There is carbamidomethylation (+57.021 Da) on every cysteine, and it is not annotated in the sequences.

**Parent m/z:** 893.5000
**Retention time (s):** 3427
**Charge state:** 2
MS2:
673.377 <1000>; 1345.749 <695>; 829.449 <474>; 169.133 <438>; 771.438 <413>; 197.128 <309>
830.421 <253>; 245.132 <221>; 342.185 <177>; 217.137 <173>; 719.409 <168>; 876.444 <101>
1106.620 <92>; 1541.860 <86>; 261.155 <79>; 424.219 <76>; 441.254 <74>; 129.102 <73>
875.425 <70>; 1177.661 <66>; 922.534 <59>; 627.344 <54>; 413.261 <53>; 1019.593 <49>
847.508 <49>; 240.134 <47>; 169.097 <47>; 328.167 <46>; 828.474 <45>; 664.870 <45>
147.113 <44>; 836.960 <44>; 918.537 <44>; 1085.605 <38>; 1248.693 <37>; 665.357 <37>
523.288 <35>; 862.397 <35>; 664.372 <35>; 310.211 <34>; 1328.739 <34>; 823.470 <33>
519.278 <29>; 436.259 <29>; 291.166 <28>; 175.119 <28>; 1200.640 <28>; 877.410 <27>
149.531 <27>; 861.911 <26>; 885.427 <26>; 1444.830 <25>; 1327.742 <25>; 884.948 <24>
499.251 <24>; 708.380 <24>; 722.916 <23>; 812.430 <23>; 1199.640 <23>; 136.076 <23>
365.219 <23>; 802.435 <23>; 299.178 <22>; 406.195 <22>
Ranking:
1. LMPVPAASTAKPVVYNK, probability 99%
Precursor error: -0.2 ppm
Matched intensity: 75%
Bond coverage: 15 of 16
Measured neutral mass: 1784.985 Da
Order not fixed by the main ion series: P12-V13
Ion assignments: y1-H2O 129.102 | immonium Y 136.076 | y1 147.113 | internal PA 169.097 | internal PV-CO 169.133 | internal PV 197.128 | a2 217.137 | internal PAA 240.134 | b2 245.132 | y2 261.155 | internal MPV 328.167 | b3 342.185 | internal PVPA 365.219 | a4 413.261 | y3 424.219 | internal PVPAA 436.259 | b4 441.254 | internal PAASTA 499.251 | y4 523.288 | y13-H2O++ 664.372 | y13-NH3++ 664.870 | y13++ 673.377 | y6 719.409 | y14++ 722.916 | y15++ 771.438 | y16++ 836.960 | y7 847.508 | y8 918.537 | y9 1019.593 | y10 1106.620 | y11 1177.661 | y12 1248.693 | y13-H2O 1327.742 | y13-H2O M+1 1328.739 | y13 1345.749 | y15 1541.860

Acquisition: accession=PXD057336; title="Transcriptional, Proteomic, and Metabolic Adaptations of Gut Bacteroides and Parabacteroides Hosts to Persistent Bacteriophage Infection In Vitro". Enzymatic digestion was performed using trypsin. Acquisition: HCD on Orbitrap Exploris 480.